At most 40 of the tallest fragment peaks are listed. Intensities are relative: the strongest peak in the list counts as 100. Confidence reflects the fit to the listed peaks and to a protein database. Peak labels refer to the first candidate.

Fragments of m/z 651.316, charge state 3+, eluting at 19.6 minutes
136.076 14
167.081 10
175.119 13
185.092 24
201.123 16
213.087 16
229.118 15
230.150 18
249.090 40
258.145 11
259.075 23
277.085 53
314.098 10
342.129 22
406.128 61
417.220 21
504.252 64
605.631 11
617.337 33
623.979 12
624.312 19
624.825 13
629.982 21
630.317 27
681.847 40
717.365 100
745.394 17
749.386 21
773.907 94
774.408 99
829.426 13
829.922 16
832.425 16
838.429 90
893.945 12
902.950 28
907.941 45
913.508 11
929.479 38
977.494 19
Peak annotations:
- y1, 175.12
- y4, 417.22
- y5, 504.25
- y6, 617.34
- y7, 745.39
- y8, 832.43
- y9, 929.48
- y11²⁺, 624.83
- y12²⁺, 681.85
- y13²⁺, 717.37
- y14²⁺, 773.91
- y15²⁺, 838.43
- y16²⁺, 902.95
- b2, 277.09
- b3, 406.13
- y15-H2O²⁺, 829.43
- y15-NH3²⁺, 829.92
- y16-H2O²⁺, 893.95
- b2-CH4SO, 213.09
- b2-H2O, 259.08
- b3-CH4SO, 342.13
- a2, 249.09
- prec-CH4SO³⁺, 629.98
- internal PS-H2O, 167.08
- internal PS, 185.09
- internal LS, 201.12
- internal LSG, 258.15
- Y immonium, 136.08
- prec-CH4SO³⁺ M+1, 630.32
- y14²⁺ M+1, 774.41
Leading candidate: M(+15.99)EELANRYPSQLSGGQR
Reliability: high
Backbone bonds with an ion: 13 of 16 | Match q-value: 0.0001 | Order not fixed by the main ion series: R7-Y8, G14-Q16

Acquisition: Conditions of this sample: organism: SEM1b microbial consortium (Ruminiclostridium thermocellum, Coprothermobacter proteolyticus, Methanothermobacter thermautotrophicus and others); material: cells from culture; medium: spruce cellulose medium; time: 23 h. The protease here was trypsin. Instrument used: Q Exactive. Fragmentation used: HCD.